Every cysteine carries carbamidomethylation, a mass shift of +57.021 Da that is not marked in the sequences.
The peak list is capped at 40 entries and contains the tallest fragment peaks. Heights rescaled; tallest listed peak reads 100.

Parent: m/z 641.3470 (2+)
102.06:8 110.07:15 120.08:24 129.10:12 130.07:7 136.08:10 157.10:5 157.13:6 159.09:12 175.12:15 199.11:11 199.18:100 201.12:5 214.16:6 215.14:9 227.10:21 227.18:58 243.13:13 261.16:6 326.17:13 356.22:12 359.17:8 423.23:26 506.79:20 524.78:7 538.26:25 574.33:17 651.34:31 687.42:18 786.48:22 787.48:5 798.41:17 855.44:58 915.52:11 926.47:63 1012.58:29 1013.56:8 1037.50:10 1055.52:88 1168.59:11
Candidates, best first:
* LLEAGFIDTFR - 0.99
Modifications: none
Elemental formula: C60H92N14O17
Monoisotopic mass: 1280.6765 Da
Error: +2.3 ppm
From protein: Exodeoxyribonuclease III (xth, B0MJ62)
Stretches of unproven order: T9-F10
Annotation:
ion	m/z
a2	199.18
y9	1055.52
y8	926.47
b2	227.18
y7	855.44
y5	651.34
y3	423.23
y4	538.26
imm. F	120.08
y6	798.41
y1	175.12
internal LE	243.13
b3	356.22
y10	1168.59
y9-H2O	1037.50
internal LE-CO	215.14
imm. E	102.06
Likely interfering peptide: VGLPEVITNIAR (2+), giving b2 157.10, y5 574.33, y6 687.42, y7 786.48, y8 915.52, y9 1012.58

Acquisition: Organisms in this study: Anaerostipes caccae and Pseudoramibacter alactolyticus. The protease used was trypsin. Instrument and fragmentation method: Q Exactive, HCD.